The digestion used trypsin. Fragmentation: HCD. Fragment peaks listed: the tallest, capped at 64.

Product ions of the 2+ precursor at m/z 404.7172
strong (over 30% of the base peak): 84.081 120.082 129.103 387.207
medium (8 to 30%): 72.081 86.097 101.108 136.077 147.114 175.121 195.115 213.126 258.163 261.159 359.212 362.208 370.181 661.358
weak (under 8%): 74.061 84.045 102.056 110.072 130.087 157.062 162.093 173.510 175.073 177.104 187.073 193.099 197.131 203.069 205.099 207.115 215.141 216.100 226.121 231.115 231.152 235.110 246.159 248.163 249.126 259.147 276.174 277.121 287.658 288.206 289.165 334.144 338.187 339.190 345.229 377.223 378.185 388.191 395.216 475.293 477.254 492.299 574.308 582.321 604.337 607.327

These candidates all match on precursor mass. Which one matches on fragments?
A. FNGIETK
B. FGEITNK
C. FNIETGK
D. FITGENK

FGEITNK, labeled B. Matched fragment ions of the b and y series: 3 for A, 8 for B, 2 for C and 4 for D.

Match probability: 0.99
Ion assignments:
- imm(T), 74.061
- imm(E-H2O), 84.045
- imm(K-NH3), 84.081
- imm(L/I), 86.097
- imm(K), 101.108
- imm(E), 102.056
- imm(F), 120.082
- y1-H2O+, 129.103
- y1-NH3+, 130.087
- y1+, 147.114
- a2+, 177.104
- b2+, 205.099
- y2+, 261.159
- b3+, 334.144
- y3+, 362.208
- y4+, 475.293
- y5+, 604.337
- y6+, 661.358